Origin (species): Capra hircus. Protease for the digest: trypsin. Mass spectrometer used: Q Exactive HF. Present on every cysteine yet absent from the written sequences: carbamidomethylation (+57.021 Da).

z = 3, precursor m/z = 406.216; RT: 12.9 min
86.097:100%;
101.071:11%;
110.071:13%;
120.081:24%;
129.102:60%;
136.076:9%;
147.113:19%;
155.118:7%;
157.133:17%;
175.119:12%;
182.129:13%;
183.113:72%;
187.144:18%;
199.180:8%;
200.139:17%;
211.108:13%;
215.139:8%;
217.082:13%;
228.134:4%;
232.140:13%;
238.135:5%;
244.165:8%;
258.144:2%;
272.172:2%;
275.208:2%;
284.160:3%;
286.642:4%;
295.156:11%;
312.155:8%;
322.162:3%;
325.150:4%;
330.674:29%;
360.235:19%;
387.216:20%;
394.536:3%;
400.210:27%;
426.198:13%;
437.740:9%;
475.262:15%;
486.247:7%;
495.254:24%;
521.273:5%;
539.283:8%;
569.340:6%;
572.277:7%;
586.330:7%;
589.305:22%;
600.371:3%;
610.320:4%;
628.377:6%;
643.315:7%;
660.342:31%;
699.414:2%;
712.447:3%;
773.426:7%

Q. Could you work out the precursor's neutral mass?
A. Neutral mass: 1215.626 Da; formula: (m/z − 1.00728) × 3.

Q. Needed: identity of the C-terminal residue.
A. Arginine, written R.

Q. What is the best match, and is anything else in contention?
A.
* QVDTLANDKGR	high

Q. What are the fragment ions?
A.
L/I immonium 86.097
a1 101.071
y1 175.119
internal-TL-28 187.144
a2 200.139
b2-17 211.108
internal-TL 215.139
internal-DT 217.082
b2 228.134
y2 232.140
y4^2 238.135
y5-17^2 286.642
y5^2 295.156
y6-17^2 322.162
b3-18 325.150
y6^2 330.674
y3 360.235
y7^2 387.216
p-18^3 400.210
b4-18 426.198
y8^2 437.740
y4 475.262
y9-18^2 486.247
y9^2 495.254
b5-18 539.283
y5-17 572.277
y5 589.305
b6-18 610.320
y6-17 643.315
y6 660.342
y7 773.426

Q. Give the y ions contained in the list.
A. y1, y2, y3, y4, y5, y6, y7, y8 and y9.